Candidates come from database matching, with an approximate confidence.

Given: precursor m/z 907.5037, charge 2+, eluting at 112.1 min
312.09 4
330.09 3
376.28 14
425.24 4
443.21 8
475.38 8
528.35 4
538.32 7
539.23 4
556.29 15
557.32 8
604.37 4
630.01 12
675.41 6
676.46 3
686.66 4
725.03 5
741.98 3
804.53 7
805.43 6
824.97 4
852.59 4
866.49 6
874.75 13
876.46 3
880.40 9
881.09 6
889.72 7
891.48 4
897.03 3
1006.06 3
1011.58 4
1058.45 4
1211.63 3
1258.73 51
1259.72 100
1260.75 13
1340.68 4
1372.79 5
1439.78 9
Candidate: LSELLPEEVEAEVK[TMT6plex], confident
Molecular formula: C78[13C]4H137N16[15N]O28 | Mass error: +0.3 ppm | Share of listed intensity explained: 39% | Bonds covered: 8 of 13 | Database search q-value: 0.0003 | From protein: Nucleolar protein 58 (NOP58, Q9Y2X3) | Location: 222-235 | Organism: Homo sapiens | Measured neutral mass: 1812.993 Da
Annotation: 376.28 y_1 | 475.38 y_2 | 604.37 y_3 | 675.41 y_4 | 804.53 y_5 | 1258.73 y_9 | 630.01 y_9^2 | 330.09 b_3 | 443.21 b_4 | 556.29 b_5 | 312.09 b_3-H2O | 425.24 b_4-H2O | 538.32 b_5-H2O | 528.35 a_5 | 676.46 y_4+i

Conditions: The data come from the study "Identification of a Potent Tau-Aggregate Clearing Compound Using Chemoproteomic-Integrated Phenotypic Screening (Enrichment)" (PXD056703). Species of origin: Homo sapiens. Chemoproteomic target identification for a tau-aggregate clearing compound: SH-SY5Y cells were treated with photoaffinity/alkyne probe compounds with or without excess competitor compound, and probe-labelled proteins were enriched and quantified by TMT multiplexing. The study aims to find the protein targets (e.g. ER thioredoxin-domain proteins) that mediate tau aggregate clearance. Experimental condition: strain: SH-SY5Y; material: cell lysate; extract: streptavidin enrichment of probe-labelled proteins. Peptides were produced with trypsin as the protease. Acquisition: CID on Orbitrap Fusion Lumos. Fragments were measured at unit resolution, so match them within 0.5 m/z.